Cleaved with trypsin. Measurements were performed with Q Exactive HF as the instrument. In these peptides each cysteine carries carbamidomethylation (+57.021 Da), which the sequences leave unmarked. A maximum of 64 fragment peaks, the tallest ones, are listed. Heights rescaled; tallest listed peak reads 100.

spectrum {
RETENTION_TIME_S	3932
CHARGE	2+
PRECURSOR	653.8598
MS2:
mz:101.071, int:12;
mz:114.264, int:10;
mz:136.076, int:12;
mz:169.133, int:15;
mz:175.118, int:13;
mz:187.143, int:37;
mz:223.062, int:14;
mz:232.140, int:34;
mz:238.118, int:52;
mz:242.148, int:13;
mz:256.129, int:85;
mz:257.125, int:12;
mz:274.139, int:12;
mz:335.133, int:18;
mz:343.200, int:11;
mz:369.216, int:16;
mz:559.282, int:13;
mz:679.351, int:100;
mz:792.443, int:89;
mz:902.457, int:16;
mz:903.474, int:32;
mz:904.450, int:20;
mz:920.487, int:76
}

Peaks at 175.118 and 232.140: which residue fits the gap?
The separation is 57.022, consistent with glycine (G) at residue mass 57.021.

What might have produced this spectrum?
ATTIQLGNYIGR, 0.99

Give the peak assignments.
175.118: y1+
232.140: y2+
679.351: y6+
792.443: y7+
920.487: y8+
274.139: b3+
903.474: y8-NH3+
256.129: b3-H2O+
369.216: b4-H2O+
242.148: internal IQ
335.133: internal GNY
343.200: internal TIQ
101.071: imm. Q
136.076: imm. Y

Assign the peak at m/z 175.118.
At m/z 175.118 the ion is y1+, which denotes the last residue (R), charge 1+.

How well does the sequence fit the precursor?
m/z (calc) = 653.8593; error = +0.7 ppm.

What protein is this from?
Serine/threonine-protein kinase StkP (stkP, Q04J43, Streptococcus pneumoniae), residues 507 to 518.